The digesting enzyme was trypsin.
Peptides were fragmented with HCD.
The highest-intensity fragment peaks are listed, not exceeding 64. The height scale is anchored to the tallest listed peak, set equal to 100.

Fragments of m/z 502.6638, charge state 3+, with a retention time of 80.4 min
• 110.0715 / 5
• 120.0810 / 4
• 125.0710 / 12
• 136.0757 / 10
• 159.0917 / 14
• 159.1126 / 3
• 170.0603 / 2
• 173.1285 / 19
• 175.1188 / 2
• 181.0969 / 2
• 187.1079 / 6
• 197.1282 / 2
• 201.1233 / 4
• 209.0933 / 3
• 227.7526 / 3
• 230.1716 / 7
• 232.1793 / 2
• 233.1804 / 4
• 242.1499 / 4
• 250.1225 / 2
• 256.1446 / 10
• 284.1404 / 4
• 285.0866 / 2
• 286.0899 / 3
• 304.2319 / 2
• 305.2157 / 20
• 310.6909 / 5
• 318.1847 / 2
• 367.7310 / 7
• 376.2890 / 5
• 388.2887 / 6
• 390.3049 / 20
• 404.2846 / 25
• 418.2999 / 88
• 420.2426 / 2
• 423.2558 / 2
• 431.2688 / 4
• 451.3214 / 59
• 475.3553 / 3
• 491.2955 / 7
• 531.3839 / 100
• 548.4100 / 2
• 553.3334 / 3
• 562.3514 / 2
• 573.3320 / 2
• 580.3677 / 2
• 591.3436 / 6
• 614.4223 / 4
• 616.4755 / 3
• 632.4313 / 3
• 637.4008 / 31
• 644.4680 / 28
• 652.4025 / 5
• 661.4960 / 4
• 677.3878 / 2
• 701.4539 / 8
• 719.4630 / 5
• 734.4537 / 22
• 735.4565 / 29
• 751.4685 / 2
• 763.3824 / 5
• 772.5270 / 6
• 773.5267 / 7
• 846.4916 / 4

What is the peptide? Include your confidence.
(+304.21)-LILQPWK(+304.21), probability 98%

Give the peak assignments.
y1 451.32, y2 637.40, y3 734.45, y3++ 367.73, b1 418.30, b2 531.38, b3 644.47, b4 772.53, y2-NH3++ 310.69, a1 390.30, a3 616.48, int LQ 242.15, int PW-CO 256.14, int PW 284.14, immonium W 159.09, cleaved tag 305.22

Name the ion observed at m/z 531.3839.
The ion observed at m/z 531.3839 is b2. It represents the first 2 residues (LI), charge 1+.

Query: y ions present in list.
y1, y2 and y3.

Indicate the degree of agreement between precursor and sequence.
Calculation gives m/z 502.6615, hence an error of +4.6 ppm.

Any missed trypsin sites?
None present.